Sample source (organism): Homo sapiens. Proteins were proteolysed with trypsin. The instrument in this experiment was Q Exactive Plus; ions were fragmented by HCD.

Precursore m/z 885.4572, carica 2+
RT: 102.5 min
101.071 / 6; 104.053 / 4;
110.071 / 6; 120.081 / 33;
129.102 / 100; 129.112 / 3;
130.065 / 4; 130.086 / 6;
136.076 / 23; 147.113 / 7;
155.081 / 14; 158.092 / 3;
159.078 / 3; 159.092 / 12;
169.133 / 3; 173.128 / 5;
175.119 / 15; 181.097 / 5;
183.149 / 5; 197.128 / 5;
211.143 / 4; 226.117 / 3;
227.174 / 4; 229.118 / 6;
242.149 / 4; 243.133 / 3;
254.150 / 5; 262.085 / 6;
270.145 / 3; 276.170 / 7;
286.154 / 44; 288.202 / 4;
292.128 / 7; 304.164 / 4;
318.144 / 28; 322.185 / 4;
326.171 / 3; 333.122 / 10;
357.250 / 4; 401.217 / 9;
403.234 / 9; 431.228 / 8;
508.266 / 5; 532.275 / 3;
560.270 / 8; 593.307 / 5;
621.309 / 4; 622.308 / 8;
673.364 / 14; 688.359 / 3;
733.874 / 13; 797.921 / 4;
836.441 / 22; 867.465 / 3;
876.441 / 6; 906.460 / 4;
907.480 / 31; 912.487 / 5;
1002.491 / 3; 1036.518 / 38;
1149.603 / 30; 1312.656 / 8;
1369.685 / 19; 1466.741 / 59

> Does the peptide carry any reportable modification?
Yes, the peptide bears formylation on the N-terminus.

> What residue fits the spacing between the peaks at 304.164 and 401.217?
gap=97.053; residue=proline (P); residue mass=97.053

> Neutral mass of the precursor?
1768.900 Da, calculated as (m/z − 1.00728) × 2.

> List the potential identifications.
* (fo)-FKPGYLEATLNWFR, probability 85%

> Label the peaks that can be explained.
120.08 imm F
129.11 imm R
136.08 imm Y
155.08 int PG
158.09 y1-NH3+
159.09 imm W
175.12 y1+
243.13 int LE
276.17 a2+
286.15 b2-H2O+
304.16 b2+
318.14 int PGY
322.19 y2+
401.22 b3+
431.23 int PGYL
508.27 y3+
560.27 int PGYLE
622.31 y4+
733.87 y12++
797.92 y13++
836.44 y6+
876.44 prec-H2O++
907.48 y7+
1036.52 y8+
1149.60 y9+
1312.66 y10+
1369.69 y11+
1466.74 y12+

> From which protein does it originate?
Inorganic pyrophosphatase 2, mitochondrial (PPA2, Q9H2U2), residues 226 to 239.

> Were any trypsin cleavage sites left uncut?
None were missed.